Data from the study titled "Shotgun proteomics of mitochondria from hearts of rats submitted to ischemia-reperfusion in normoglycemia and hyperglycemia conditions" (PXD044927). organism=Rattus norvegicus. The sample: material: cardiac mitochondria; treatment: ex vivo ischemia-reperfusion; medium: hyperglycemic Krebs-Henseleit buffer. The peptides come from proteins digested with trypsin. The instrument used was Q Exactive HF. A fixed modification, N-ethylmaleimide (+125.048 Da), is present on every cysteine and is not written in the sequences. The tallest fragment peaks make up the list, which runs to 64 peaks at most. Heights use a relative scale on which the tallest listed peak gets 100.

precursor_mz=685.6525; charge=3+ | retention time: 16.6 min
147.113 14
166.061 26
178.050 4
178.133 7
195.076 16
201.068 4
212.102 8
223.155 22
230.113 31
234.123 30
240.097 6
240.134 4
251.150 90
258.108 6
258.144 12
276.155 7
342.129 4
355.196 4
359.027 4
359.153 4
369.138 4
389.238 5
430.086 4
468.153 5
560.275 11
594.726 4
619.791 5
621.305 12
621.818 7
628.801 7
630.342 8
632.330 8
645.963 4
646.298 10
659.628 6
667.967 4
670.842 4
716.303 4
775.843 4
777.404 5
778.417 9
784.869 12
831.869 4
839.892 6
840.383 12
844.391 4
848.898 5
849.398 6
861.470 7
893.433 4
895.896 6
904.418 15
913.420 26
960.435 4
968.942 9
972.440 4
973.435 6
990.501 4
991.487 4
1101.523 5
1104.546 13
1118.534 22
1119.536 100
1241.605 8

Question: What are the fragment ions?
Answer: 147.113 [y1] | 212.102 [b2-H2O] | 230.113 [b2] | 258.144 [y2-H2O] | 276.155 [y2] | 342.129 [b3-NH3] | 359.153 [b3] | 389.238 [y3] | 621.305 [y10^2] | 632.330 [y5] | 670.842 [y11^2] | 784.869 [y12^2] | 839.892 [y13-H2O^2] | 840.383 [y13-NH3^2] | 848.898 [y13^2] | 849.398 [y13^2 M+1] | 861.470 [y7] | 904.418 [y14-H2O^2] | 913.420 [y14^2] | 968.942 [y15-NH3^2] | 990.501 [y8] | 1104.546 [y9] | 1241.605 [y10]

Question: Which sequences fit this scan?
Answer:
1. TQEQCVHNETKNELEK (very strong)

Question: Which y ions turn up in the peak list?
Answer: y1, y2, y3, y5, y7, y8, y9, y10, y11, y12, y13 and y14.

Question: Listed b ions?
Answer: b2 and b3.

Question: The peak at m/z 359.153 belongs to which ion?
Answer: Identity of m/z 359.153: b3 - the first 3 residues (TQE), charge 1+.

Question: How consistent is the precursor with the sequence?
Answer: Theory gives m/z 685.6531; the error is then -0.9 ppm.